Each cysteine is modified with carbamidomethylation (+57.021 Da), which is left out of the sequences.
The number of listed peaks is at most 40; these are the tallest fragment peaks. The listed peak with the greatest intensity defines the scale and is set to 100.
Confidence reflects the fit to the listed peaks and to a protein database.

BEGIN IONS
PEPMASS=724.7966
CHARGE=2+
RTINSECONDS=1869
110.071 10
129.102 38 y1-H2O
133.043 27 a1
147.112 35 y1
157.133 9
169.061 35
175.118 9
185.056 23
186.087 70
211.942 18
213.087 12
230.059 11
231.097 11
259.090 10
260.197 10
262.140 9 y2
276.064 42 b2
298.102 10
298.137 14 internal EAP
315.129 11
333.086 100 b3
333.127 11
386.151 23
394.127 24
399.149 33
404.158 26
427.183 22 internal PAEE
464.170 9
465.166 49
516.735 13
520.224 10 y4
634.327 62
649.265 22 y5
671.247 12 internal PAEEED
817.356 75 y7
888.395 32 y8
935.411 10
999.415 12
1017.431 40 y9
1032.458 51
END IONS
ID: CDGVEAPAEEEDK [0.99]
PTMs: only the fixed ones | Molecular formula: C57H89N15O27S | Theoretical neutral mass: 1447.5773 Da | Error: +0.9 ppm | Bonds covered: 9 of 12 | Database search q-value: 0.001 | Stretches of unproven order: C1-D2, P7-A8

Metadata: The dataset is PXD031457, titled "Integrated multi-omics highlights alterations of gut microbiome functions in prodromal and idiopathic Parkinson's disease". Recorded for this sample: organism: human gut metagenome; material: feces. Digested with trypsin. MS instrument: Q Exactive HF.